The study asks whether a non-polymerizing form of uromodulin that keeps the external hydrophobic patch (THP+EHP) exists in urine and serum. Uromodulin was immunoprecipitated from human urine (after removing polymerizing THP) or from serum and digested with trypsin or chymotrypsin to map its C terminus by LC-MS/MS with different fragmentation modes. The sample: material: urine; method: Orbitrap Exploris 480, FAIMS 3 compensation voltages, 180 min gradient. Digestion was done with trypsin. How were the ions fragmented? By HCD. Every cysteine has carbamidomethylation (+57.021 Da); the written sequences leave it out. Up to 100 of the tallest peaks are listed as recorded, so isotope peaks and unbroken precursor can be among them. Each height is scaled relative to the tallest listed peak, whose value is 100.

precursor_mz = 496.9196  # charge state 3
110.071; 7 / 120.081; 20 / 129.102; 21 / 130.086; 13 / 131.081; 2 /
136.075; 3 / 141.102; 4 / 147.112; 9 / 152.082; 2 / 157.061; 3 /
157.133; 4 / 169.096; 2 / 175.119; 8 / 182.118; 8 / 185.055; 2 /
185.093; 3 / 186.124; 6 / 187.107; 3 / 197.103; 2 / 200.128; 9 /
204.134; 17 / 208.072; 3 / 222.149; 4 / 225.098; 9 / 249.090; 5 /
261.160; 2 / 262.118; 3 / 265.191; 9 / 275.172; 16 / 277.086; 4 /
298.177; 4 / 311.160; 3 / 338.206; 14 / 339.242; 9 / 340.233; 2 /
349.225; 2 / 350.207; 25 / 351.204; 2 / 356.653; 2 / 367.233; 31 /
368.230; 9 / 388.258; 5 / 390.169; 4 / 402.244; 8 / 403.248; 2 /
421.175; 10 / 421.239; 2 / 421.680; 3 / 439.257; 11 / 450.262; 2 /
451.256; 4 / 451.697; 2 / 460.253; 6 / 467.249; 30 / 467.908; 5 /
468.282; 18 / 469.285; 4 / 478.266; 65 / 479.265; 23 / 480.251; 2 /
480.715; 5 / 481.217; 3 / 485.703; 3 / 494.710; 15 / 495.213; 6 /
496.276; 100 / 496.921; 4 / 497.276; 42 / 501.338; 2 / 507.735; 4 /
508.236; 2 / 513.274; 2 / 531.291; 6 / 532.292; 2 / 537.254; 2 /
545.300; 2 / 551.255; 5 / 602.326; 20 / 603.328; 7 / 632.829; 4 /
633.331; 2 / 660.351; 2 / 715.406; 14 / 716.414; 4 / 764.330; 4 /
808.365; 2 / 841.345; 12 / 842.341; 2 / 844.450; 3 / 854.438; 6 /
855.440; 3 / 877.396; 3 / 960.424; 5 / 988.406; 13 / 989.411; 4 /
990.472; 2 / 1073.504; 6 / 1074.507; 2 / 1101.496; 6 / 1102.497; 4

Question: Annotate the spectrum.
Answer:
y1 +K: 147.112
y2 +G: 204.134
y3 +A: 275.172
y4 +I: 388.258
y5 +L: 501.338
y11++: 632.829
y12+++ +H: 467.908
b2 +SH: 225.098
b6++: 356.653
b7 +E: 841.345
b7++: 421.175
b8 +F: 988.406
b8++: 494.710
b9 +L: 1101.496
b9++: 551.255
y1-H2O: 129.102
y1-NH3: 130.086
y2-H2O: 186.124
y2-NH3: 187.107
b8-H2O++: 485.703
a2: 197.103
a9: 1073.504
parent+++: 496.921
H immonium: 110.071
F immonium: 120.081
b7++ iso1: 421.680
b8++ iso1: 495.213
y11++ iso1: 633.331
b7 iso1: 842.341
b8 iso1: 989.411
a9 iso1: 1074.507
b9 iso1: 1102.497

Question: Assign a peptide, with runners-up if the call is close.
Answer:
1. SHN(+0.98)RSEEFLIAGK (prob. 0.95)